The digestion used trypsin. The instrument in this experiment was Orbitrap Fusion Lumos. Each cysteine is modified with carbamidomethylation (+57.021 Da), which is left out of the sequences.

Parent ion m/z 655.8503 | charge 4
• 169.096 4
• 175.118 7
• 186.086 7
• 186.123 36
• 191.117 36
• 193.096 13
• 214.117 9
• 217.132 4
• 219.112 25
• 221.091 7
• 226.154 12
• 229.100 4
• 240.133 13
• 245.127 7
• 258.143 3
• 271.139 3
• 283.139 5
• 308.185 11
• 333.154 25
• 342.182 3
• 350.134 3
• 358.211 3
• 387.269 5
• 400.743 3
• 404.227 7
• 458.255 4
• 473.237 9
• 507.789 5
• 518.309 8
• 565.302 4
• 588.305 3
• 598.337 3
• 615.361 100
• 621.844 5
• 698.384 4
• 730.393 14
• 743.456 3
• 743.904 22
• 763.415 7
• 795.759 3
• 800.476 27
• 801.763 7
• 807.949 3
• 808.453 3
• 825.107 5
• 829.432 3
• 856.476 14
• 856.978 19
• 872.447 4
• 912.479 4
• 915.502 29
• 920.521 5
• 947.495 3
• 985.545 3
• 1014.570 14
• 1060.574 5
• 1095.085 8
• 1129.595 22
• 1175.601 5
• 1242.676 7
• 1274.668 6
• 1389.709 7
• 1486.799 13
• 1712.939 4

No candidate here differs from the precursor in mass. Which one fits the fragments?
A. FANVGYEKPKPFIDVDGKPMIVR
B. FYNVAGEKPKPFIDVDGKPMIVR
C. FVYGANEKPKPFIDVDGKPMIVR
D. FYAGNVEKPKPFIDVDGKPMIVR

Candidate A.

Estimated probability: 99%
Ions assigned: 615.361 y5, 191.117 a2, 186.123 GK internal, 915.502 y8, 800.476 y7, 219.112 b2, 333.154 b3, 743.904 y13++, 1129.595 y10, 856.978 y15++ isotope, 1014.570 y9, 856.476 y15++, 730.393 y19+++, 240.133 EK-H2O internal, 193.096 GY-CO internal, 1486.799 y13, 226.154 KP internal, 308.185 y5++, 214.117 NV internal, 473.237 PFID internal, 518.309 y4, 1095.085 y19++, 175.118 y1, 1242.676 y11, 186.086 AN internal, 763.415 y20+++, 221.091 GY internal, 245.127 PF internal, 507.789 y9++, 621.844 y11++, 387.269 y3, 825.107 y22+++, 920.521 y16++, 217.132 PF-CO internal, 698.384 PKPFID internal, 229.100 PM internal, 565.302 y10++, 458.255 y8++, 808.453 y14++ isotope, 400.743 y7++, 271.139 NVG internal, 743.456 y6, 807.949 y14++, 258.143 EK internal, 598.337 y5-NH3, 342.182 PMI internal, 358.211 PFI internal, 350.134 GYE internal